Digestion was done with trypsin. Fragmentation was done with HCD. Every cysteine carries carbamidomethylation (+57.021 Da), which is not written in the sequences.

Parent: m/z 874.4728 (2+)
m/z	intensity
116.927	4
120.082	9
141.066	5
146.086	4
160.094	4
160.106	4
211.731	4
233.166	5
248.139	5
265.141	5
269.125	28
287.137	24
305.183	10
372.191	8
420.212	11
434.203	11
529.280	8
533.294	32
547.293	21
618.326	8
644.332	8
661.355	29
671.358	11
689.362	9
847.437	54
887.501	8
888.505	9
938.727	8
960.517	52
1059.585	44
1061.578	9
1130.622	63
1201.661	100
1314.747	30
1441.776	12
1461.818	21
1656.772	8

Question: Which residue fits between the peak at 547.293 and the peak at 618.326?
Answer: Gap 71.033: alanine (A), residue mass 71.037.

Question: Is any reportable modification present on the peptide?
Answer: Yep: deamidation on N13.

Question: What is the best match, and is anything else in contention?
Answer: GTQFLAAVLWQLN[Deamidated]GTK, probability 99%

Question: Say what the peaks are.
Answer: immonium F 120.082, b2-H2O 141.066, b3-H2O 269.125, b3 287.137, y3 305.183, y4 420.212, b4 434.203, b5-H2O 529.280, y5 533.294, b5 547.293, b6 618.326, y6-NH3 644.332, y6 661.355, b7-H2O 671.358, b7 689.362, y7 847.437, y8 960.517, y9 1059.585, y10 1130.622, y11 1201.661, y12 1314.747, y13 1461.818

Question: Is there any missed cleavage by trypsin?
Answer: No.

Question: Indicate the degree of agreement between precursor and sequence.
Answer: We calculate m/z 874.4725, so the error is +0.3 ppm.

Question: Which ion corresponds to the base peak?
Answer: It is y11 at m/z 1201.661: the last 11 residues (AAVLWQLNGTK), charge 1+.